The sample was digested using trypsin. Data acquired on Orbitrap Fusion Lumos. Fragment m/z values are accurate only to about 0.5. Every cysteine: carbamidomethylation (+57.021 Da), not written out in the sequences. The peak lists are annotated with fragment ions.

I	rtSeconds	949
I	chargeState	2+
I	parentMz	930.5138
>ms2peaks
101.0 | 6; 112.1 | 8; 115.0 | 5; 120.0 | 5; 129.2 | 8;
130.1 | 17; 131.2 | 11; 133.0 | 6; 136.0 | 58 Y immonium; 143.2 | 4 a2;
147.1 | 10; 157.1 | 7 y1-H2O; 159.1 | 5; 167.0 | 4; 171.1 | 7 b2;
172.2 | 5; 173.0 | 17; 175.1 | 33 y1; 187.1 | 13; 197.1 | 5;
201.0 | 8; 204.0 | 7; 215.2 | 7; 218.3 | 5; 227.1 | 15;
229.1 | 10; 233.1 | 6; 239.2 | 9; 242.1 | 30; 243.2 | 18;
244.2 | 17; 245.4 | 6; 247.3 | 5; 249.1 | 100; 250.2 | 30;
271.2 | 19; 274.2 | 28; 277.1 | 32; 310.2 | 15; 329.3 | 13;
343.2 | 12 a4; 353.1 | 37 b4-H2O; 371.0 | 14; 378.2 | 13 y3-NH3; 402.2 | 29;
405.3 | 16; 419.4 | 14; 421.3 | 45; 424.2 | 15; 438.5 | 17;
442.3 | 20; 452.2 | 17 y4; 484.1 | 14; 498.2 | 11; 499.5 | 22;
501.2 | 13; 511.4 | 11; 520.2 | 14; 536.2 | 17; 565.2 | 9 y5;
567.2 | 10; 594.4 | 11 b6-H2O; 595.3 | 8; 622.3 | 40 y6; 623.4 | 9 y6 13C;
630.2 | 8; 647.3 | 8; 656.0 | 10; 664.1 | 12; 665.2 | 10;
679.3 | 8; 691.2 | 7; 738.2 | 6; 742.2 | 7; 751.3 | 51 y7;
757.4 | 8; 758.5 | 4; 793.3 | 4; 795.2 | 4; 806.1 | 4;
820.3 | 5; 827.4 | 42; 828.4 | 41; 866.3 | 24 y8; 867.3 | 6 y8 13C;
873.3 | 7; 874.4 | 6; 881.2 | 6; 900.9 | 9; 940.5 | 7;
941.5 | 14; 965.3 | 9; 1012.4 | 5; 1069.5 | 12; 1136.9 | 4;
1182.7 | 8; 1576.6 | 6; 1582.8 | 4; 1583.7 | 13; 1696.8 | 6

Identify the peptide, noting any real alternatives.
LGISLQLVAVDEGIGGYR
Posterior probability: 99%

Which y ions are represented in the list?
y1, y4, y5, y6, y7 and y8.